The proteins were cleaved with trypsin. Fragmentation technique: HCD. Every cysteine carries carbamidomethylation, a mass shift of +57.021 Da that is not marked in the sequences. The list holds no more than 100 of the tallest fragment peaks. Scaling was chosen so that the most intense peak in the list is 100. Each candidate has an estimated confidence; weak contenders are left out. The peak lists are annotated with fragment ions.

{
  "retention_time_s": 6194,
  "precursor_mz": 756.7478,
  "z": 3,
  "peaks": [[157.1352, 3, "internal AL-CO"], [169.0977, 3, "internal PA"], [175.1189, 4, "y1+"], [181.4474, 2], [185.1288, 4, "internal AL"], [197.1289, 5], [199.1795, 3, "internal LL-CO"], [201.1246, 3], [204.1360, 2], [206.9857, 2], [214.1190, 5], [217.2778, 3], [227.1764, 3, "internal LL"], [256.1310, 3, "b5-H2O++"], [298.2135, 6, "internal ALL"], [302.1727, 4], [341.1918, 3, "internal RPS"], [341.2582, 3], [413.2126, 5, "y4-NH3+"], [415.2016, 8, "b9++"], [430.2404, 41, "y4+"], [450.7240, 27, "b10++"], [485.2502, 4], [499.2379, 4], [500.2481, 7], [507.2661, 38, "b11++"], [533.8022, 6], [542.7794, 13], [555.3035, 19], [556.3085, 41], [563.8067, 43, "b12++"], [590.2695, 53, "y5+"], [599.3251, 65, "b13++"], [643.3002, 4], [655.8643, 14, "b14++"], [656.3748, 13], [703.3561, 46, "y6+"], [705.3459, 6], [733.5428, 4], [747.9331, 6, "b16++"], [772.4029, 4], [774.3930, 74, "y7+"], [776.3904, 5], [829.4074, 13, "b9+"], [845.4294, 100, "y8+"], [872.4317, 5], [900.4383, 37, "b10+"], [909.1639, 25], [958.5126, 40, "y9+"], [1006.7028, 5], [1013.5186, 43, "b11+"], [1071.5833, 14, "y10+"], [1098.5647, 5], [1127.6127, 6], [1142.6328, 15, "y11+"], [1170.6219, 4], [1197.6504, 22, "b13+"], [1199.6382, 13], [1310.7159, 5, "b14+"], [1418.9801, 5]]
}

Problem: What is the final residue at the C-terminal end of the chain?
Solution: Arginine, symbol R.

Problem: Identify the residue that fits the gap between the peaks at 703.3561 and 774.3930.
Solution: Spacing 71.0369 -> alanine (A), residue mass 71.0371.

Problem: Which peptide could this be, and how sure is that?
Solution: MRPSGTAGAALLALLAALCPASR - high, 99%

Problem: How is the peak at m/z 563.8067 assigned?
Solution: m/z 563.8067: b12++, the first 12 residues (MRPSGTAGAALL), charge 2+.

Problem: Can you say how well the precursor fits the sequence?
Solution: theoretical_mz=756.7487; error=-1.2 ppm.

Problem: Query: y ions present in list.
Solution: y1, y4, y5, y6, y7, y8, y9, y10 and y11.

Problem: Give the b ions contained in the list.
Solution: b9, b10, b11, b12, b13, b14 and b16.